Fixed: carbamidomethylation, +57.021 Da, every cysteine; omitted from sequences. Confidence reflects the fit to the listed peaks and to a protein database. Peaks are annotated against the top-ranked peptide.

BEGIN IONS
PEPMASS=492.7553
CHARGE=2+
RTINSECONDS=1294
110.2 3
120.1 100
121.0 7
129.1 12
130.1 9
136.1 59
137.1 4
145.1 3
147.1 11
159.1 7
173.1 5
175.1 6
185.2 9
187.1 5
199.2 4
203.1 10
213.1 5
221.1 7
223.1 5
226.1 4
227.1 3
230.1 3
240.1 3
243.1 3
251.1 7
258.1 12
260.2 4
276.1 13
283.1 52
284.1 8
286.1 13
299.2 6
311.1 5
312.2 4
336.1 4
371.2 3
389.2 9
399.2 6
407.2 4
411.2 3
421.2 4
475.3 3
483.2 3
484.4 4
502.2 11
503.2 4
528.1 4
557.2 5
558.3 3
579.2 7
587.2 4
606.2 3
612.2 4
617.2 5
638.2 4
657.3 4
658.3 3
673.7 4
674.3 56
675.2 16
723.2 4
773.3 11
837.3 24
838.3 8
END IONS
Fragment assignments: 147.1 is y1, 276.1 is y2, 389.2 is y3, 502.2 is y4, 617.2 is y5, 674.3 is y6, 837.3 is y7, 311.1 is b2, 483.2 is b4, 129.1 is y1-H2O, 258.1 is y2-H2O, 371.2 is y3-H2O, 657.3 is y6-NH3, 283.1 is a2, 136.1 is Imm-Y, 503.2 is y4 13C, 675.2 is y6 13C
Candidate: FYGDLLEK
Probability correct: 0.99
Lower-ranked matches: none
Monoisotopic mass: 983.4964 Da; Mass error: -0.4 ppm; Share of listed intensity explained: 47%; Order not fixed by the main ion series: none

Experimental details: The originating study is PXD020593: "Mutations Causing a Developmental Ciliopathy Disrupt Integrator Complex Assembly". The study's record names Drosophila melanogaster and Homo sapiens. Nuclear extracts, anti-FLAG agarose immunoprecipitation, S-Trap digestion with trypsin; nanoLC-MS/MS on C18 PepMap column, Orbitrap Fusion, positive mode top-speed DDA with ion-trap CID MS/MS, label free. Sample details: strain: S2. Cleavage enzyme: trypsin. MS instrument: Orbitrap Fusion. Fragment tolerance: 0.5 m/z.